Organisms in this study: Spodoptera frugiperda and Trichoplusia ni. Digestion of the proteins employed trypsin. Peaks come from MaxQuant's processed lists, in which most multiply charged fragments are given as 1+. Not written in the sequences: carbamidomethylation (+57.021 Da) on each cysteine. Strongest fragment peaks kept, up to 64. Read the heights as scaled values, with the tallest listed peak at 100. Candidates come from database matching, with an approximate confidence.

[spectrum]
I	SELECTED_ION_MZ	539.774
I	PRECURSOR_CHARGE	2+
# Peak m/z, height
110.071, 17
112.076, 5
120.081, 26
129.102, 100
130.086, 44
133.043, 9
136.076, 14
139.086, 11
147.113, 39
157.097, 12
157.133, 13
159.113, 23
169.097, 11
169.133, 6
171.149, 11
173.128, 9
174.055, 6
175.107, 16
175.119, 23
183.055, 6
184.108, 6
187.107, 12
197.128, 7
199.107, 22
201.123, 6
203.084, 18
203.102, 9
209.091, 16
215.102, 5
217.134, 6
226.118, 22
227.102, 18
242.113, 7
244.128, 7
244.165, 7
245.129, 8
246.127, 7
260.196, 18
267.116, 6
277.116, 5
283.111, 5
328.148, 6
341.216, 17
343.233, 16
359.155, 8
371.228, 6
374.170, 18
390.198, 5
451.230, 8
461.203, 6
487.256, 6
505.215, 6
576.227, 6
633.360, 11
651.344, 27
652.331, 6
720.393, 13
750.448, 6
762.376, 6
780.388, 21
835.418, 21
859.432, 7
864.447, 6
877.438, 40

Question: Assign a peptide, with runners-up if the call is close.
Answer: DKDSPFELK
Certainty: very high

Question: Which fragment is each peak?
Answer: 147.113 y1, 260.196 y2, 633.360 y5, 720.393 y6, 835.418 y7, 244.128 b2, 359.155 b3, 129.102 y1-H2O, 130.086 y1-NH3, 371.228 y3-H2O, 226.118 b2-H2O, 227.102 b2-NH3, 374.170 int PFE, 461.203 int SPFE, 487.256 int PFEL, 120.081 immonium F

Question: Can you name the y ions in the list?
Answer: y1, y2, y5, y6 and y7.

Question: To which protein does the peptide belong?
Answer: Tubulin-specific chaperone D (LOC118268415, A0A9R0F6J7, Spodoptera frugiperda), residues 86 to 94 (shared; other genes: 1).